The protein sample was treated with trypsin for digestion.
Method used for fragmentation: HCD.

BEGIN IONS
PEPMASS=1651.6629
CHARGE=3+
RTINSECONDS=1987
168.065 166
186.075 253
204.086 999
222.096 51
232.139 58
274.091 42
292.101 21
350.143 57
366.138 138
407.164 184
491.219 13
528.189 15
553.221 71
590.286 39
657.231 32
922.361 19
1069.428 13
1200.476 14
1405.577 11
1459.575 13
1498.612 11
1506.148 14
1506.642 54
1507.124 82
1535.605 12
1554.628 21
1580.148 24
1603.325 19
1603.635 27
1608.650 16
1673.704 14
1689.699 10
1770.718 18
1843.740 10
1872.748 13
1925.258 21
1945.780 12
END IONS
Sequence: no confident match